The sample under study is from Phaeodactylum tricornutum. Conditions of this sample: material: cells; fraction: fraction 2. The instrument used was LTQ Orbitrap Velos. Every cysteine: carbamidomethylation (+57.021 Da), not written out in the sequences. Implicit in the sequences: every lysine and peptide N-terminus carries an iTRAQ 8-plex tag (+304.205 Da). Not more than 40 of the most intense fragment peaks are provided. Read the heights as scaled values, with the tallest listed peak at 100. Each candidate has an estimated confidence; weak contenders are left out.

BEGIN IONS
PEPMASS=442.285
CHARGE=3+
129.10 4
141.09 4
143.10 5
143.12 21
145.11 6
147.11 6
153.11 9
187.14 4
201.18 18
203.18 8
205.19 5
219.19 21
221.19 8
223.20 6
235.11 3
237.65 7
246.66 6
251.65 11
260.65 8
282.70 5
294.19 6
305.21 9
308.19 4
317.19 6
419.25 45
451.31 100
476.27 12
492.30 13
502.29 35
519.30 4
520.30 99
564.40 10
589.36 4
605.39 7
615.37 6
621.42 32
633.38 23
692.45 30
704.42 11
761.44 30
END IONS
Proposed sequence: NTLAGIK
Probability correct: 0.99
Share of listed intensity explained: 70% | Order not fixed by the main ion series: none
Marked peaks:
- 282.70: y2++
- 305.21: intact tag
- 419.25: b1
- 451.31: y1
- 492.30: a2
- 502.29: b2-H2O
- 520.30: b2
- 564.40: y2
- 605.39: a3
- 615.37: b3-H2O
- 621.42: y3
- 633.38: b3
- 692.45: y4
- 704.42: b4
- 761.44: b5